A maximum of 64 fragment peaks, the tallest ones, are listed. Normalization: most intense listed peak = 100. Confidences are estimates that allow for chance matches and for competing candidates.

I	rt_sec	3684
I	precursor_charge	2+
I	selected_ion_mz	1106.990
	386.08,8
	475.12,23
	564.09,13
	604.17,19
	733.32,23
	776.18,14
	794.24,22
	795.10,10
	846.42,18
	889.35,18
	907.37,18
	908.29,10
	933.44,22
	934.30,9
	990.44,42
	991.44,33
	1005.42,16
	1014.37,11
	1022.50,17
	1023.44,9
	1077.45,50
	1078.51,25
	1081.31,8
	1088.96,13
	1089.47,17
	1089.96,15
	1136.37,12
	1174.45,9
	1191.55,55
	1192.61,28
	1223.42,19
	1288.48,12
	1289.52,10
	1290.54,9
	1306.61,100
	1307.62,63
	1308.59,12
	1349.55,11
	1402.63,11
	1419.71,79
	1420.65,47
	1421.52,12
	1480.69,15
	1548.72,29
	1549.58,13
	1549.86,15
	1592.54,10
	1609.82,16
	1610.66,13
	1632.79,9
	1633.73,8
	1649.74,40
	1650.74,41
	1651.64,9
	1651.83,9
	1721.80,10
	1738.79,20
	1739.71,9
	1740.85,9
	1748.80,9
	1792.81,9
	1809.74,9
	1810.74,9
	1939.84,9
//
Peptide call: GEYDVTELDNSGSLEEAEQK - firm, 99%
Elemental formula: C91H141N23O41 | Theoretical neutral mass: 2211.9655 Da | Explained intensity: 80% | Bond coverage: 14 of 19 | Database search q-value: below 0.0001 | Measured neutral mass: 2211.965 Da | Stretches of unproven order: G1-D4, E18-K20
Interpreted peaks: y12 at 1306.61 | y13 at 1419.71 | y12 M+1 at 1307.62 | y11 at 1191.55 | y10 at 1077.45 | y13 M+1 at 1420.65 | y9 at 990.44 | y15 M+1 at 1650.74 | y15 at 1649.74 | y9 M+1 at 991.44 | y14 at 1548.72 | y11 M+1 at 1192.61 | y6 at 733.32 | y4 at 475.12 | b7 at 794.24 | y8 at 933.44 | b16 at 1738.79 | y5 at 604.17 | b11 at 1223.42 | b8 at 907.37 | b8-H2O at 889.35 | y7 at 846.42 | b9 at 1022.50 | b15 at 1609.82 | b14 at 1480.69 | y14 M+1 at 1549.58 | b5 at 564.09 | b15 M+1 at 1610.66 | b10 at 1136.37 | y13-NH3 at 1402.63 | b13-H2O at 1349.55 | b7 M+1 at 795.10 | b8 M+1 at 908.29 | b16 M+1 at 1739.71 | b9 M+1 at 1023.44 | y15-NH3 at 1632.79 | y16 at 1748.80 | b17 at 1809.74 | b17-NH3 at 1792.81 | y8 M+1 at 934.30 | b17 M+1 at 1810.74 | y15-NH3 M+1 at 1633.73

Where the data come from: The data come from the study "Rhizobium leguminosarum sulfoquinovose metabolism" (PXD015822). The biological material was derived from Rhizobium cf. leguminosarum. Sample conditions: material: whole cell lysate; treatment: sulfoquinovose. Proteolysis: trypsin. These are CID spectra acquired on LTQ Orbitrap Elite. Fragment m/z values are accurate only to about 0.5.